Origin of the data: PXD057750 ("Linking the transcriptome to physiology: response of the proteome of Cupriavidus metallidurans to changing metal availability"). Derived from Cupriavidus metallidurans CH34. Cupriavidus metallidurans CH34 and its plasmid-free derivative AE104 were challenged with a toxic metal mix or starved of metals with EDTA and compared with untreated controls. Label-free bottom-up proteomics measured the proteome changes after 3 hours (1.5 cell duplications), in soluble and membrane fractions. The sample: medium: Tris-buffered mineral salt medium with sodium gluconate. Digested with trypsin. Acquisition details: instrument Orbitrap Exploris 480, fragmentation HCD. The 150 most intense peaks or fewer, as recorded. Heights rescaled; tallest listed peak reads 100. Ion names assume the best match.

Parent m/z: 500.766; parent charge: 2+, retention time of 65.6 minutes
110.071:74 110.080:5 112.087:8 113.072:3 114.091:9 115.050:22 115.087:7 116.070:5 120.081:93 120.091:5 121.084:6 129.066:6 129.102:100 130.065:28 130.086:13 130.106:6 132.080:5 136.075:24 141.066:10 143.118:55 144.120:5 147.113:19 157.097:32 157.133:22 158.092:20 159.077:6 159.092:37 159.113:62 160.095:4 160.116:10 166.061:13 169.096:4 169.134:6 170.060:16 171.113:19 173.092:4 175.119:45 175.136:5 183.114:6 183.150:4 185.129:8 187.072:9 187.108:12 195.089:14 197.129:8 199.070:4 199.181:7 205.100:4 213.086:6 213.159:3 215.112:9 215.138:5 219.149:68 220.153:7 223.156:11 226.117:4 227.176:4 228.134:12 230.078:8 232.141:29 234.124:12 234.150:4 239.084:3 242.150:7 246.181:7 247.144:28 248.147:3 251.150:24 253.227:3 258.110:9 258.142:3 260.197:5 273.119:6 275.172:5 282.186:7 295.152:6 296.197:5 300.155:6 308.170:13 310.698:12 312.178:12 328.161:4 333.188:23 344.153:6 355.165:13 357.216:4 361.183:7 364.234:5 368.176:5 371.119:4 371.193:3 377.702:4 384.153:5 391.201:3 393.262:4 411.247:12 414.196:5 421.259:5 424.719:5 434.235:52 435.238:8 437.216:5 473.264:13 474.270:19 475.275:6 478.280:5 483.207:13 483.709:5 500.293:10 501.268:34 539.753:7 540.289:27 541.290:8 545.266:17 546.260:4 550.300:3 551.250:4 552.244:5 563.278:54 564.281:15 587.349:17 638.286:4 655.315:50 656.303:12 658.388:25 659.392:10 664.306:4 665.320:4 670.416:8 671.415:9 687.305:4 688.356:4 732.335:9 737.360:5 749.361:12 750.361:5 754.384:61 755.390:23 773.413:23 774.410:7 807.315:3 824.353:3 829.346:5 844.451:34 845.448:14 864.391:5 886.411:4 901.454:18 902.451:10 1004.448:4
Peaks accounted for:
  110.071 immonium H
  112.087 immonium R-NH3
  120.081 immonium F
  121.084 immonium F 13C
  158.092 y1-NH3
  175.119 y1
  219.149 a2
  220.153 a2 13C
  247.144 b2
  248.147 b2 13C
  295.152 y2-NH3
  312.178 y2
  328.161 y5^2+
  411.247 y3
  540.289 y4
  541.290 y4 13C
  638.286 y5-NH3
  655.315 y5
  737.360 y6-NH3
  754.384 y6
  755.390 y6 13C
  901.454 y7
  902.451 y7 13C
Peptide candidates:
1. VFVDEVHR - 99%
Modified residues: none; Formula: C45H69N13O13; Protein match: Replication-associated recombination protein A (ycaJ, Q1LQJ6); Location: 111-118; Protein's organism: Cupriavidus metallidurans; Observed mass: 999.517 Da; Cleavage: one end was not made by the enzyme; Order not fixed by the main ion series: none